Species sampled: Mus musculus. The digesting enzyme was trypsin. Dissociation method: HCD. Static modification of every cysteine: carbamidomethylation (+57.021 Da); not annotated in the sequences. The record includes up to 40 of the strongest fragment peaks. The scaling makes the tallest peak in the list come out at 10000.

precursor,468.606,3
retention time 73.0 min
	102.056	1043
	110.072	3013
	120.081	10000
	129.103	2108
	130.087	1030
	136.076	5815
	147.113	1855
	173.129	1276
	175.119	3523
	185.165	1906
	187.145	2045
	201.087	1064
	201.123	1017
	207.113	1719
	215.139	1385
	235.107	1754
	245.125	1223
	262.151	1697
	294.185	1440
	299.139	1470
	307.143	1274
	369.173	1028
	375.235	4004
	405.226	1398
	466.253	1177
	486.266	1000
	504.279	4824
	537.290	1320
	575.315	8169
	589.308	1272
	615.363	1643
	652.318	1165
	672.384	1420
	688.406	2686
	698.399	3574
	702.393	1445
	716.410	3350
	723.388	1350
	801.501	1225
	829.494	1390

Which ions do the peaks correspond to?
175.12 [y1 +R], 262.15 [y2 +S], 375.24 [y3 +L], 504.28 [y4 +E], 575.32 [y5 +A], 688.41 [y6 +L], 405.23 [b3 +FTR], 615.36 [b5 +PL], 716.41 [b6 +T], 829.49 [b7 +L], 245.13 [y2-NH3], 486.27 [y4-H2O], 698.40 [b6-H2O], 801.50 [a7], 173.13 [int(LS-CO)], 187.15 [int(LT-CO)], 201.09 [int(AE)], 201.12 [int(LS)], 215.14 [int(LT)], 102.06 [imm E], 120.08 [imm F]

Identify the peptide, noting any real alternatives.
1) FTRPLTLAELSR - firm

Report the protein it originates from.
Protein KTI12 homolog (Kti12, Q9D1R2), residues 306 to 317.